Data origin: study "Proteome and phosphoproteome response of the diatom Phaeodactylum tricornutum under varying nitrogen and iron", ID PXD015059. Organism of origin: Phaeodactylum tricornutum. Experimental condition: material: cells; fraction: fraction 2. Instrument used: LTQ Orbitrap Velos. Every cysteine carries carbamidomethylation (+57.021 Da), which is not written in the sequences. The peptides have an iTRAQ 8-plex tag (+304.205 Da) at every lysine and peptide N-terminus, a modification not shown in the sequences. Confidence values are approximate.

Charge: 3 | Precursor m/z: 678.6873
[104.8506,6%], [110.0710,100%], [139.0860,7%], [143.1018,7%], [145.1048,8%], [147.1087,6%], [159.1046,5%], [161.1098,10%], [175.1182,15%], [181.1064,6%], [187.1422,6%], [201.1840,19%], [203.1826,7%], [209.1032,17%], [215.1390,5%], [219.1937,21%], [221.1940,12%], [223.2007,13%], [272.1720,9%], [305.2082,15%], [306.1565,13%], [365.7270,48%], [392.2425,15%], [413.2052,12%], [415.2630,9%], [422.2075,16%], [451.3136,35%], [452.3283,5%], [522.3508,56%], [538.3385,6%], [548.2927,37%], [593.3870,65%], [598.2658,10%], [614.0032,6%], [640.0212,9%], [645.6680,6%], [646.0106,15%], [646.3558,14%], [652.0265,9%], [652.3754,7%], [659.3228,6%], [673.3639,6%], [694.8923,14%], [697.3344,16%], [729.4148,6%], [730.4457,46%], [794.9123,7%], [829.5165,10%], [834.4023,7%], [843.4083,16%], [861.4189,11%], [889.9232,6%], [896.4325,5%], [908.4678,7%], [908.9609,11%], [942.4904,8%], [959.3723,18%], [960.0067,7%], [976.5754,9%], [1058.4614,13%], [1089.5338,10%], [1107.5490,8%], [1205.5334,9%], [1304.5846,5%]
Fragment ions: 110.07 [immonium H], 181.11 [HA-CO internal], 209.10 [HA internal], 305.21 [whole tag], 365.73 [y4++], 392.24 [b1], 413.21 [PTDV internal], 415.26 [y5++], 451.31 [y1], 522.35 [y2], 538.34 [y7++], 548.29 [b3-H3PO4], 593.39 [y3], 646.01 [precursor-H3PO4+++], 646.36 [y9++], 694.89 [y10++], 729.41 [y11-H3PO4++], 730.45 [y4], 829.52 [y5], 861.42 [b6-H3PO4], 976.58 [y6], 1058.46 [b7], 1107.55 [b8-H3PO4], 1205.53 [b8], 1304.58 [b9]
ID: SSS[Phospho]PTDVFVHAAK (0.85); alternatively SS[Phospho]SPTDVFVHAAK (0.10)
The site of the modification is ambiguous.
Modified residues: phosphorylation on S3; Molecular formula: C73[13C]14H141N22[15N]2O29P; Calculated monoisotopic mass: 2033.0444 Da; Explained intensity: 61%; Cleavages seen: 10 of 12; Precursor neutral mass: 2033.040 Da; Stretches of unproven order: S2-S3, T5-D6